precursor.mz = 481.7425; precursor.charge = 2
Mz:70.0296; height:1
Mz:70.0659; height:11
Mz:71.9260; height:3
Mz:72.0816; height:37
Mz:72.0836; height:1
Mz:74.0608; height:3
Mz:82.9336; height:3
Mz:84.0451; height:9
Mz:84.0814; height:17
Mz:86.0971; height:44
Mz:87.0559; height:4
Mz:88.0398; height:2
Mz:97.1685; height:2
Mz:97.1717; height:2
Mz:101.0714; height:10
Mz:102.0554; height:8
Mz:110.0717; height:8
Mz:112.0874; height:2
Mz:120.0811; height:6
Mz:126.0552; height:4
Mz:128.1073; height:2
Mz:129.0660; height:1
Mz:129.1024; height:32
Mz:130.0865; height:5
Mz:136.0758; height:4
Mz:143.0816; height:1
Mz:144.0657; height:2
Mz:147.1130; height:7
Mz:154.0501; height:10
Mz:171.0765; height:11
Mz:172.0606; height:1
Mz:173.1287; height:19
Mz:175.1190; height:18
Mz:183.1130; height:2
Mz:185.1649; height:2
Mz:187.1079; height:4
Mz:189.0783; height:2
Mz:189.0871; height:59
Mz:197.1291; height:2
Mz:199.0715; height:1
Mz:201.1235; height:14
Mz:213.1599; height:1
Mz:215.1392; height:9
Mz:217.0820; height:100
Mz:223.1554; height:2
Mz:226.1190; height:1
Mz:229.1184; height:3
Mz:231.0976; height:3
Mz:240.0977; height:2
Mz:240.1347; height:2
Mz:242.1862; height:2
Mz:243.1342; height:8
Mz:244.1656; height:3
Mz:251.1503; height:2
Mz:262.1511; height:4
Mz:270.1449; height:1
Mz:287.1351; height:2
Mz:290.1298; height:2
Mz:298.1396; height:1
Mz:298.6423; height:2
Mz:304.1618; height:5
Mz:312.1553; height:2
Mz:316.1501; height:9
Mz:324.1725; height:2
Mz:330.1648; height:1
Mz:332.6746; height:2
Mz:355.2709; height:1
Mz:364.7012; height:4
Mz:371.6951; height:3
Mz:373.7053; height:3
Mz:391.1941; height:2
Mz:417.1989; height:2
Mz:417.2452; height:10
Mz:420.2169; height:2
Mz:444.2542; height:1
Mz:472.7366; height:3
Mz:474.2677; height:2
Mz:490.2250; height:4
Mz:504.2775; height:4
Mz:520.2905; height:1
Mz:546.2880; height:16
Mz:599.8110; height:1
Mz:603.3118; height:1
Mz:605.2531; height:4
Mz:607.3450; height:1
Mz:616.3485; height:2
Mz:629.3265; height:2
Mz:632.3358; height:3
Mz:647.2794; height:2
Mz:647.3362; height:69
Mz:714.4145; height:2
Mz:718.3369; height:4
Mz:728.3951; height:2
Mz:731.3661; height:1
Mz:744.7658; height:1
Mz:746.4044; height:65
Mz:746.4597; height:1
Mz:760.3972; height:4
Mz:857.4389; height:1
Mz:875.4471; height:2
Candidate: SEVTELER
Estimated confidence: 99%
Chemical formula: C39H67N11O17
Calculated mass: 961.4716 Da
Precursor error: -1.2 ppm
Share of listed intensity explained: 69%
Cleavages seen: 7 of 7
Order taken from the database: none
Fragment matches: b2 217.0820 | y5 647.3362 | y6 746.4044 | a2 189.0871 | Imm-L/I 86.0971 | Imm-V 72.0816 | internal VT-CO 173.1287 | y1 175.1190 | y4 546.2880 | internal VT 201.1235 | y3 417.2452 | Imm-E-H2O 84.0451 | internal EL-CO 215.1392 | b3 316.1501 | Imm-E 102.0554 | internal EL 243.1342 | y2 304.1618 | y6-H2O++ 364.7012 | Imm-T 74.0608 | parent-H2O++ 472.7366 | y6++ 373.7053 | internal EV 229.1184 | internal TE 231.0976 | internal EVT-H2O 312.1553 | b4 417.1989 | y5-H2O 629.3265 | Imm-R-NH3 112.0874 | y7 875.4471 | y5++ 324.1725 | y6-H2O 728.3951 | y2-NH3 287.1351 | internal VT-H2O 183.1130 | y7-H2O 857.4389 | b2-H2O 199.0715 | b3-H2O 298.1396 | internal EVT 330.1648

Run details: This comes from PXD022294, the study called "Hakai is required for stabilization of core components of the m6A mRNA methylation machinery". Sample species: Drosophila melanogaster. Proteolysis: trypsin. Peptides were fragmented with HCD and the spectra were recorded on Q Exactive Plus.